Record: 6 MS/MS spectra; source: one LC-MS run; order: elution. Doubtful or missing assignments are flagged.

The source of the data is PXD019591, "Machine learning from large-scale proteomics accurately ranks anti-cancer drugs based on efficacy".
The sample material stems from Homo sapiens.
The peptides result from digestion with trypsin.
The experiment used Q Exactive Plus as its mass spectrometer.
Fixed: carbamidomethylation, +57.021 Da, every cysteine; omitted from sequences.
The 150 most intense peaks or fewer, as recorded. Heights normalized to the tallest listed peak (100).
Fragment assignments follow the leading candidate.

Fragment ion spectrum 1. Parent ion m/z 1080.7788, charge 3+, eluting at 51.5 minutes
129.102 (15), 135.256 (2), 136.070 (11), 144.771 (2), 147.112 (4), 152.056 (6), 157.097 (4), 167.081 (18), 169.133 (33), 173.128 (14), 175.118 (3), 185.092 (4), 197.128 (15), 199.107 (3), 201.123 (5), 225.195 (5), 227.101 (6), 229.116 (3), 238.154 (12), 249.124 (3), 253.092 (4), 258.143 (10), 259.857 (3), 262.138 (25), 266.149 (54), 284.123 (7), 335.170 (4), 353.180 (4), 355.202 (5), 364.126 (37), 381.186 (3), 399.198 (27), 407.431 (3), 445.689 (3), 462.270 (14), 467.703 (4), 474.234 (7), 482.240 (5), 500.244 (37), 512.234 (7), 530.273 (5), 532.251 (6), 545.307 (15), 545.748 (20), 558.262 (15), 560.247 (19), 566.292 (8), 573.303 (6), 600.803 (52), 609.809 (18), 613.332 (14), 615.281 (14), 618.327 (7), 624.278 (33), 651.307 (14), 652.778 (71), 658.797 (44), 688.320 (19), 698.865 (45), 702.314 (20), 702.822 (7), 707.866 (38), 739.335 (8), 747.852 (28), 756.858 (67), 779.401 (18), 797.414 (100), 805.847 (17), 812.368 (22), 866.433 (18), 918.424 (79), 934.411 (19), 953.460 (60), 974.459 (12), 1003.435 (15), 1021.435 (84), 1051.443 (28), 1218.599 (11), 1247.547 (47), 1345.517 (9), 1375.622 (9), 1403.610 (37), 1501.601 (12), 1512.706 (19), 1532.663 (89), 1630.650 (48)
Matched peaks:
* 147.11 = y1+
* 262.14 = y2+
* 399.20 = y3+
* 500.24 = y4+
* 613.33 = y5+
* 797.41 = y7+
* 1051.44 = y9+
* 1247.55 = y11+
* 624.28 = y11++
* 805.85 = y14++
* 201.12 = b2+
* 258.14 = b3+
* 558.26 = b5+
* 615.28 = b6+
* 702.31 = b7+
* 1345.52 = b12+
* 1501.60 = b14+
* 1630.65 = b15+
* 129.10 = y1-H2O+
* 381.19 = y3-H2O+
* 482.24 = y4-H2O+
* 779.40 = y7-H2O+
* 866.43 = y8-H3PO4+
* 953.46 = y9-H3PO4+
* 658.80 = y12-H3PO4++
* 1512.71 = y14-H3PO4+
* 756.86 = y14-H3PO4++
* 934.41 = b9-H3PO4+
* 467.70 = b9-H3PO4++
* 1021.44 = b10-H3PO4+
* 652.78 = b13-H3PO4++
* 1403.61 = b14-H3PO4+
* 1532.66 = b15-H3PO4+
* 173.13 = a2+
* 530.27 = a5+
* 157.10 = internal GV
* 167.08 = internal SP-H2O
* 169.13 = internal PV-CO
* 185.09 = internal SP
* 197.13 = internal PV
* 199.11 = internal PE-CO
* 227.10 = internal PE
* 229.12 = internal VE
* 253.09 = internal HD
* 284.12 = internal PEG
* 364.13 = internal PVS(+79.97)
* 512.23 = internal PEGVE
* 560.25 = internal PVS(+79.97)PV
* 651.31 = internal PSLTHD
Sequences that fit:
* SLGYHGSS(+79.97)YSPEGVEPVS(+79.97)PVSS(+79.97)PSLTHDK | 95%
PTMs: phosphorylation on S8, phosphorylation on S18 and phosphorylation on S22 | Chemical formula: C131H201N34O56P3 | Precursor mass error: +0.2 ppm

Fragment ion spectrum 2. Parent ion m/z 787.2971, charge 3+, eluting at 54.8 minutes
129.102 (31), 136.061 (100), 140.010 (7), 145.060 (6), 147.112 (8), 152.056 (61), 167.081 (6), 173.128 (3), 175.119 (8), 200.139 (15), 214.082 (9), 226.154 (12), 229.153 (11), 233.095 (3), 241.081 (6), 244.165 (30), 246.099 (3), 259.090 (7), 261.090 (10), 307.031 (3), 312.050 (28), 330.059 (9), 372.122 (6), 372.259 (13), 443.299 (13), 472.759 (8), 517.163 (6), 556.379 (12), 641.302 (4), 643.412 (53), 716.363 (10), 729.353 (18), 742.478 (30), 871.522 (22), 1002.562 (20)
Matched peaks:
* 147.11 = y1+
* 244.17 = y2+
* 372.26 = y3+
* 443.30 = y4+
* 556.38 = y5+
* 643.41 = y6+
* 742.48 = y7+
* 871.52 = y8+
* 1002.56 = y9+
* 145.06 = b2+
* 129.10 = y1-H2O+
* 226.15 = y2-H2O+
* 214.08 = b3-H3PO4+
Sequences that fit:
* SGS(+79.97)PS(+79.97)DNS(+79.97)GAEEMEVSLAKPK | 95%
PTMs: phosphorylation on S3, phosphorylation on S5 and phosphorylation on S8 | Chemical formula: C86H145N24O45P3S | Precursor mass error: -1.5 ppm

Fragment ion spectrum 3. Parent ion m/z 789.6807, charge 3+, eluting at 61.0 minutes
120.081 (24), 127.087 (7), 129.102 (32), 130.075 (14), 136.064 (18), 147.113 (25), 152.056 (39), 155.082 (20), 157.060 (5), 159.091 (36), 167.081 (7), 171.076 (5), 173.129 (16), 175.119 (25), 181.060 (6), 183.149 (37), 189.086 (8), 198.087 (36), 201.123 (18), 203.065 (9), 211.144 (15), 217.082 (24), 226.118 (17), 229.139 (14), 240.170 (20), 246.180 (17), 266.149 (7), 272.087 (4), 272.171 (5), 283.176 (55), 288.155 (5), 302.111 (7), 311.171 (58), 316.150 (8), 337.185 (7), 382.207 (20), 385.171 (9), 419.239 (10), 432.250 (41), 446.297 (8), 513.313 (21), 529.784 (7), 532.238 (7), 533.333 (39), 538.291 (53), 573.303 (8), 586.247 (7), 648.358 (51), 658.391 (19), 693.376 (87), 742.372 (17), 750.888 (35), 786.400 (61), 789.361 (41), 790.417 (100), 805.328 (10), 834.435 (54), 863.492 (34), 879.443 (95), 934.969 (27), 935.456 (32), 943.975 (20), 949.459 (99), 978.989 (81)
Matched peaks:
* 147.11 = y1+
* 246.18 = y2+
* 446.30 = y4+
* 533.33 = y5+
* 648.36 = y6+
* 834.44 = y7+
* 949.46 = y8+
* 203.07 = b2+
* 316.15 = b3+
* 129.10 = y1-H2O+
* 385.17 = b4-H3PO4+
* 532.24 = b5-H3PO4+
* 288.16 = a3+
* 120.08 = imm. F
* 159.09 = imm. W
Sequences that fit:
* SDIS(+79.97)FDKTDESLDWDSSLVK | 70%
* SDISFDKTDES(+79.97)LDWDSSLVK | 15%
* SDISFDKT(+79.97)DESLDWDSSLVK | 10%
These differ only in where the modification sits.

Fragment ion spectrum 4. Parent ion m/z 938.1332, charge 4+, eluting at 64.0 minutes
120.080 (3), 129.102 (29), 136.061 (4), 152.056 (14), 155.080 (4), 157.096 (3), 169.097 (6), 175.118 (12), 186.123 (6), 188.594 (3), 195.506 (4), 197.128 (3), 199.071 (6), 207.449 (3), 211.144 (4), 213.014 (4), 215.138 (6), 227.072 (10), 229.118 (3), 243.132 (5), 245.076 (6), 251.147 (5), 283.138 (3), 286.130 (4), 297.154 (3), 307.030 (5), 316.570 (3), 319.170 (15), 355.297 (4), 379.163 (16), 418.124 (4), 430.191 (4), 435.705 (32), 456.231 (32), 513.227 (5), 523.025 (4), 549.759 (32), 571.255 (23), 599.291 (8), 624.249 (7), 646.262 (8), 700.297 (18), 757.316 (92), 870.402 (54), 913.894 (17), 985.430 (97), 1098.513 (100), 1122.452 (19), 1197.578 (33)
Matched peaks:
* 175.12 = y1+
* 319.17 = y3+
* 456.23 = y4+
* 571.26 = y5+
* 286.13 = y5++
* 700.30 = y6+
* 757.32 = y7+
* 379.16 = y7++
* 870.40 = y8+
* 435.71 = y8++
* 985.43 = y9+
* 1098.51 = y10+
* 549.76 = y10++
* 1197.58 = y11+
* 599.29 = y11++
* 186.12 = b2+
* 430.19 = b4+
* 646.26 = b6+
* 624.25 = b11++
* 169.10 = b2-NH3+
* 283.14 = b3-H2O+
* 513.23 = b5-H2O+
* 215.14 = internal EL-CO
* 229.12 = internal LD
* 243.13 = internal EL
* 245.08 = internal DE
* 251.15 = internal HL
Sequences that fit:
* GKDETDS(+79.97)PTVHLGLDS(+79.97)DSES(+79.97)ELVIDLGEDHSGR | 30%
* GKDETDS(+79.97)PTVHLGLDSDS(+79.97)ES(+79.97)ELVIDLGEDHSGR | 25%
* GKDETDS(+79.97)PTVHLGLDS(+79.97)DS(+79.97)ESELVIDLGEDHSGR | 25%
* none of these | 20%
These differ only in where the modification sits.

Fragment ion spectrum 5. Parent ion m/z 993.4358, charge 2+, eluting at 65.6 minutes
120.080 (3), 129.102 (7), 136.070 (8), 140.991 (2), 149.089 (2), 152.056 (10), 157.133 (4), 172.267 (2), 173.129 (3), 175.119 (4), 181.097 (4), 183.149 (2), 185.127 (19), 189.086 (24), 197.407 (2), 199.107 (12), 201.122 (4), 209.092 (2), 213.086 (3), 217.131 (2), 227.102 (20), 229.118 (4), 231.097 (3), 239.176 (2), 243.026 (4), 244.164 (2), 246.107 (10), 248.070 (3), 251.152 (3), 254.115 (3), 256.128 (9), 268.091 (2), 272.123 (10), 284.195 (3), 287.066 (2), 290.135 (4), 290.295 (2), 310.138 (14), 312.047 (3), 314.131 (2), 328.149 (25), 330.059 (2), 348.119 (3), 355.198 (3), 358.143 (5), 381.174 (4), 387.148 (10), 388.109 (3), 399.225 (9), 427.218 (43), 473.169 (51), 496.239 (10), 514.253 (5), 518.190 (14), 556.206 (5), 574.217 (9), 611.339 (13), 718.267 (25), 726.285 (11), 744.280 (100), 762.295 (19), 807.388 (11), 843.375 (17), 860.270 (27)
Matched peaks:
* 287.07 = y2+
* 388.11 = y3+
* 860.27 = y7+
* 185.13 = b2+
* 284.20 = b3+
* 611.34 = b6+
* 189.09 = y2-H3PO4+
* 290.14 = y3-H3PO4+
* 762.30 = y7-H3PO4+
* 157.13 = a2+
Sequences that fit:
* LAVPTEVSTEVPEMDTS(+79.97)T | 50%
* LAVPTEVSTEVPEMDTST(+79.97) | 30%
* LAVPTEVSTEVPEMDT(+79.97)ST | 5%
* none of these | 15%
These differ only in where the modification sits.

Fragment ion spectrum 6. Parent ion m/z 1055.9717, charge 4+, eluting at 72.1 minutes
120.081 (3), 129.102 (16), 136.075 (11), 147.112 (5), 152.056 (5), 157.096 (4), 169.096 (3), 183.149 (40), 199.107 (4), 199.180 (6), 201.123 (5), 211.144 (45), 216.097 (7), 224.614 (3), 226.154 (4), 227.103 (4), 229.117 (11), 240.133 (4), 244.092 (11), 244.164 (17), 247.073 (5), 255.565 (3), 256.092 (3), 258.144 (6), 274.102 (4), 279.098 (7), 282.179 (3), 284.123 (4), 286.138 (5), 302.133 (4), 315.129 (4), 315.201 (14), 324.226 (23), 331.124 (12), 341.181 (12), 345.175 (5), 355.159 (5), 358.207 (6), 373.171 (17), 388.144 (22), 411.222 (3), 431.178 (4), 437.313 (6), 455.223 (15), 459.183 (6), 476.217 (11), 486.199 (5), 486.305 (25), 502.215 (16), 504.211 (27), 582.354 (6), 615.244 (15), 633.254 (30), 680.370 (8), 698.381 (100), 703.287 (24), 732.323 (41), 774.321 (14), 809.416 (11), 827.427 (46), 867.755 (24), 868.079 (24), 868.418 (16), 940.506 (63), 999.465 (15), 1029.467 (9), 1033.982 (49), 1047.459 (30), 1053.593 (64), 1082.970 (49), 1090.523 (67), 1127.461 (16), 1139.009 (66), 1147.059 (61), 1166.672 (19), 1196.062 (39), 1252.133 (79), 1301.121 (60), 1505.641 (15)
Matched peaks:
* 147.11 = y1+
* 244.16 = y2+
* 358.21 = y3+
* 486.31 = y4+
* 698.38 = y6+
* 827.43 = y7+
* 940.51 = y8+
* 1053.59 = y9+
* 1166.67 = y10+
* 247.07 = b2+
* 504.21 = b5+
* 633.25 = b6+
* 732.32 = b7+
* 1047.46 = b10+
* 1505.64 = b15+
* 129.10 = y1-H2O+
* 226.15 = y2-H2O+
* 341.18 = y3-NH3+
* 680.37 = y6-H2O+
* 809.42 = y7-H2O+
* 999.47 = y17-H3PO4++
* 1082.97 = y18-H3PO4++
* 1196.06 = y20-H3PO4++
* 486.20 = b5-H2O+
* 615.24 = b6-H2O+
* 476.22 = a5+
* 157.10 = internal GV
* 199.11 = internal EP-CO
* 201.12 = internal VE-CO
* 216.10 = internal SQ
* 227.10 = internal EP
* 229.12 = internal VE
* 240.13 = internal TGV-H2O
* 244.09 = internal QD
* 256.09 = internal DTG-H2O
* 258.14 = internal TGV
* 274.10 = internal DTG
* 284.12 = internal VSD-H2O
* 286.14 = internal GVE
* 302.13 = internal VSD
* 315.13 = internal QDA
* 331.12 = internal SQD
* 373.17 = internal DTGV
* 388.14 = internal GSQD
* 431.18 = internal EVSD
* 455.22 = internal PDKN
Sequences that fit:
* MDTGVEVSDIGSQDAP(+15.99)IILS(+79.97)DS(+79.97)EEEEMIILEPDKNPK with an M+1 precursor | 75%
* MDTGVEVSDIGSQDAPIILS(+79.97)DS(+79.97)EEEEM(+15.99)IILEPDKNPK with an M+1 precursor | 20%
These differ only in where the modification sits.